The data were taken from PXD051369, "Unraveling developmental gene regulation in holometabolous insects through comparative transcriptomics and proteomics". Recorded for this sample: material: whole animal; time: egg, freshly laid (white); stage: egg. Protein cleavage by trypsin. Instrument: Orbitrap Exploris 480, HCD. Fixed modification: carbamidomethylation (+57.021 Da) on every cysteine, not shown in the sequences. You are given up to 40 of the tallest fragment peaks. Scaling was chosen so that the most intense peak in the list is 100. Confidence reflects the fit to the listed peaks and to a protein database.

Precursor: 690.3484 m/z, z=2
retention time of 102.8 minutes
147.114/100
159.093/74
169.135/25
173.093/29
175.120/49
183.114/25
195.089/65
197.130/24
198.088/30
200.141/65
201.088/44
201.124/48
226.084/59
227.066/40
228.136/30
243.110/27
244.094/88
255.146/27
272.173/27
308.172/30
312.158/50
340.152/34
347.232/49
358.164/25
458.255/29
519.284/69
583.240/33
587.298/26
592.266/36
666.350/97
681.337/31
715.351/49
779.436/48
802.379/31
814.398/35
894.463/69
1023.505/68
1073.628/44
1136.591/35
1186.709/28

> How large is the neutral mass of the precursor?
The value is 1378.682 Da, the product of (m/z − 1.00728) and 2.

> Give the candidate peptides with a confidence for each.
QDIEDIFGDSLK (very likely, 90%)

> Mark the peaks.
y1+ at 147.114 | y3+ at 347.232 | y5+ at 519.284 | y6+ at 666.350 | y7+ at 779.436 | y8+ at 894.463 | y9+ at 1023.505 | y10+ at 1136.591 | b2+ at 244.094 | b2-H2O+ at 226.084 | b2-NH3+ at 227.066 | b3-NH3+ at 340.152 | b5-H2O+ at 583.240 | p-H2O++ at 681.337 | internal-SL-H2O at 183.114 | internal-SL at 201.124 | internal-DIE at 358.164